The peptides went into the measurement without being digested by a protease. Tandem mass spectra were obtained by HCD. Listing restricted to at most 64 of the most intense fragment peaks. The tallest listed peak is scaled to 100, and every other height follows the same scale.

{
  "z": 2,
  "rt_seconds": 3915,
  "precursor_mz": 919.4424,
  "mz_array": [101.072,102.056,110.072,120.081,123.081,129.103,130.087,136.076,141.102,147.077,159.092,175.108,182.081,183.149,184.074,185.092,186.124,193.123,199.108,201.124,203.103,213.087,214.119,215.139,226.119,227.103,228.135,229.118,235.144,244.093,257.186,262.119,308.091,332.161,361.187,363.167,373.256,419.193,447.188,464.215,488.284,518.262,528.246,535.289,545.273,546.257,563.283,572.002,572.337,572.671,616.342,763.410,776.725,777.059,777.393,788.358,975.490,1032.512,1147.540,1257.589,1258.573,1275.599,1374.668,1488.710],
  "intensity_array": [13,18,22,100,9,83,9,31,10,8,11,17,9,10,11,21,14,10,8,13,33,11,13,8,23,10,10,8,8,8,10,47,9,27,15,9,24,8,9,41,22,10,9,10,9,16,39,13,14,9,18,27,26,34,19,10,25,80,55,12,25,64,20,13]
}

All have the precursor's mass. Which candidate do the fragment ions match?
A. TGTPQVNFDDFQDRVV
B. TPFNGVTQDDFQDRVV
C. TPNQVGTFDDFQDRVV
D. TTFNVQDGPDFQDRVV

Candidate D, TTFNVQDGPDFQDRVV.

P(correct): 99%
Fragment assignments: 373.256 [y3] | 488.284 [y4] | 616.342 [y5] | 763.410 [y6] | 975.490 [y8] | 1032.512 [y9] | 1147.540 [y10] | 1275.599 [y11] | 1374.668 [y12] | 1488.710 [y13] | 203.103 [b2] | 464.215 [b4] | 563.283 [b5] | 1257.589 [y11-H2O] | 1258.573 [y11-NH3] | 185.092 [b2-H2O] | 332.161 [b3-H2O] | 447.188 [b4-NH3] | 545.273 [b5-H2O] | 546.257 [b5-NH3] | 788.358 [b7-H2O] | 175.108 [a2] | 535.289 [a5] | 186.124 [internal NV-CO] | 213.087 [internal PD] | 214.119 [internal NV] | 228.135 [internal VQ] | 244.093 [internal QD] | 262.119 [internal FN] | 361.187 [internal FNV] | 363.167 [internal TFN] | 101.072 [Imm-Q] | 120.081 [Imm-F]